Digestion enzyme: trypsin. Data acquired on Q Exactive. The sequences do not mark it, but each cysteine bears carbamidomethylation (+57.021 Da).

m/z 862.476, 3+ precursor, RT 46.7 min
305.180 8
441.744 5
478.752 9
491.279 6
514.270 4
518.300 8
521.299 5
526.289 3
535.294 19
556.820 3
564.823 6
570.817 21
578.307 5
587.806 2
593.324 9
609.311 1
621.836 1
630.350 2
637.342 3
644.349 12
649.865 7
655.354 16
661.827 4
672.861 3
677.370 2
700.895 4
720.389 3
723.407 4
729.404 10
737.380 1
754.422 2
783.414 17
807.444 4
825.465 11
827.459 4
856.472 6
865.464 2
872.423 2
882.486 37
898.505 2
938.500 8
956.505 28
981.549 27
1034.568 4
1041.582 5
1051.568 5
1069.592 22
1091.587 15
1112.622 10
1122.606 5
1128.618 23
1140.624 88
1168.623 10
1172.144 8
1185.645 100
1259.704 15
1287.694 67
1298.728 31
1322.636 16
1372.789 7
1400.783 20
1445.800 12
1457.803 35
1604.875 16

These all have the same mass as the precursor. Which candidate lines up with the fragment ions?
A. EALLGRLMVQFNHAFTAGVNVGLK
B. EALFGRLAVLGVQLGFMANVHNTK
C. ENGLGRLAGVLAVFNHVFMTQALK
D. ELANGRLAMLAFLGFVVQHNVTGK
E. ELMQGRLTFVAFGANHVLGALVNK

(D)

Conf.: very high, 99%
Explained peaks: 305.180 y3, 441.744 y8++, 478.752 b9++, 491.279 y9++, 518.300 y5, 526.289 b10-H2O++, 535.294 b10++, 570.817 b11++, 593.324 y11++, 637.342 y6-H2O, 644.349 b12++, 649.865 y12++, 655.354 y6, 700.895 b13++, 720.389 b14-H2O++, 723.407 y13++, 729.404 b14++, 754.422 b7, 783.414 y7, 807.444 b8-H2O, 825.465 b8, 856.472 parent-H2O+++, 865.464 y8-NH3, 882.486 y8, 938.500 b9-H2O, 956.505 b9, 981.549 y9, 1034.568 b19++, 1051.568 b10-H2O, 1069.592 b10, 1091.587 b20++, 1122.606 b11-H2O, 1128.618 y10, 1140.624 b11, 1168.623 y11-NH3, 1172.144 y22++, 1185.645 y11, 1259.704 a12, 1287.694 b12, 1298.728 y12, 1372.789 a13, 1400.783 b13, 1445.800 y13, 1457.803 b14, 1604.875 b15